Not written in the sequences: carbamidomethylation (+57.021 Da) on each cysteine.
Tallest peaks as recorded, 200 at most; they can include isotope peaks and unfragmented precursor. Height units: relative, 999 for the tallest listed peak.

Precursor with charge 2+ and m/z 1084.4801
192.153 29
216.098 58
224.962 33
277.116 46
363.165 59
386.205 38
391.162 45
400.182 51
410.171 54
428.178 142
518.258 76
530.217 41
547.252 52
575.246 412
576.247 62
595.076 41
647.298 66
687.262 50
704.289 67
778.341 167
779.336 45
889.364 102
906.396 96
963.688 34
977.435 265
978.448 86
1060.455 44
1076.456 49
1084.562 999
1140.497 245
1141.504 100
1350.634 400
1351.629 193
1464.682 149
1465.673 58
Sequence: [Gln->pyro-Glu]-QTTNFENPIYAQMENEQK
Assignment confidence: high
Modifications: cyclisation to pyroglutamate on the N-terminus | Chemical formula: C93H138N24O34S | Theoretical neutral mass: 2166.9528 Da | Precursor error: -3.3 ppm | Share of listed intensity explained: 69% | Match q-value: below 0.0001 | Protein match: Low-density lipoprotein receptor-related protein 2 (LRP2, P98164) | Protein's organism: Homo sapiens | Measured neutral mass: 2166.946 Da | Residues whose order the peaks leave open: Q1-N4, P8-I9, N15-K18
Marked peaks: 575.246 b5; 1350.634 y11; 977.435 y8; 1140.497 y9; 1351.629 y11+i; 778.341 y6; 1464.682 y12; 428.178 b4; 889.364 y7-NH3; 1141.504 y9+i; 906.396 y7; 518.258 y4; 704.289 b6; 647.298 y5; 576.247 b5+i; 363.165 int(TNF); 216.098 int(TN); 1465.673 y12+i; 410.171 b4-H2O; 547.252 a5; 400.182 a4; 687.262 b6-NH3; 277.116 int(FE); 391.162 int(NFE); 386.205 y3-H2O

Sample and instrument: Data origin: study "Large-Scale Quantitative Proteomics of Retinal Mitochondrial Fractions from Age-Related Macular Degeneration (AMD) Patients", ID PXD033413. Species sampled: Homo sapiens. Conditions of this sample: material: retinal pigment epithelium, organelle-enriched fraction; clinical group: early AMD (Minnesota Grading System stage 2). The digesting enzyme was trypsin. MS/MS acquired on Orbitrap Fusion Lumos.